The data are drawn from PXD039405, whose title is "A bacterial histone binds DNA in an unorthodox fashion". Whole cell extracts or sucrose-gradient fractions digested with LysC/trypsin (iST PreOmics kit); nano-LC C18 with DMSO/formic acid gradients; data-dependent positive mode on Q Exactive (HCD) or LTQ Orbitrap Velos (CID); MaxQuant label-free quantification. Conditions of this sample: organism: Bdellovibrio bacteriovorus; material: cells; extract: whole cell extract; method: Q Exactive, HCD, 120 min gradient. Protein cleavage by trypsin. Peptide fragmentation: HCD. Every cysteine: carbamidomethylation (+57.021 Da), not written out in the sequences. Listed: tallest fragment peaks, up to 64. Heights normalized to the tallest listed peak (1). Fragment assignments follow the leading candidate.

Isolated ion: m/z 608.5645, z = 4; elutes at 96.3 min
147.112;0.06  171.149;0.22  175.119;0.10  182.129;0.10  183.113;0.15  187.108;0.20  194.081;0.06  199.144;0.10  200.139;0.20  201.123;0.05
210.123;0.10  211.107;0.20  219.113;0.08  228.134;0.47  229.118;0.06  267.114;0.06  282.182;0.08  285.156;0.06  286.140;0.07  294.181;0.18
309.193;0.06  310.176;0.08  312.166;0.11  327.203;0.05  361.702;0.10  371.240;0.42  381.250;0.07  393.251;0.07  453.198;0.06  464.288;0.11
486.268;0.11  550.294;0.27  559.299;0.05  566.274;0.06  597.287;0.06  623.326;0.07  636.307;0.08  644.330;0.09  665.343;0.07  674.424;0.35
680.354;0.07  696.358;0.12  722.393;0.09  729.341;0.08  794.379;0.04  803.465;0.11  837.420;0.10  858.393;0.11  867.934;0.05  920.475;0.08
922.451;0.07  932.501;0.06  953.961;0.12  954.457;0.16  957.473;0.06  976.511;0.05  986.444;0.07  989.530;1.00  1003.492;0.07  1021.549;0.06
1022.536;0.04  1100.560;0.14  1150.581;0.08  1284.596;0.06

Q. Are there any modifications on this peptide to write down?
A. The answer is no.

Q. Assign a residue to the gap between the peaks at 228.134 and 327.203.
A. Between the peaks lies a gap of 99.069, matching valine (V), for which the residue mass is 99.068.

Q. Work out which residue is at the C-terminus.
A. Arginine [R].

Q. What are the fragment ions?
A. {"y1 +R": 175.12, "y3 +PV": 371.24, "y4 +D": 486.27, "y5 +H": 623.33, "y5^2": 312.17, "y6 +V": 722.39, "y6^2": 361.70, "y7 +D": 837.42, "y9 +AI": 1021.55, "y10 +E": 1150.58, "y11^2 +H": 644.33, "y15^2": 867.93, "y17^2 +GD": 953.96, "y17^3": 636.31, "y18^2 +V": 1003.49, "b2 +QV": 228.13, "b3 +V": 327.20, "y8-H2O": 932.50, "b2-H2O": 210.12, "b2-NH3": 211.11, "b3-H2O": 309.19, "b3-NH3": 310.18, "b7-NH3": 680.35, "b9-NH3": 957.47, "a2": 200.14, "y17^2 13C": 954.46}

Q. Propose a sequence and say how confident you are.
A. QVVVVGDYNVAHEAIDVHDPVR
Estimated confidence: very high
Probably co-isolated: VQGEEPLAVFK, 2+, precursor 608.83. Ions: y1 147.11, b3 285.16, y2 294.18, y3 393.25, y4 464.29, y6 674.42, y7 803.47, y9 989.53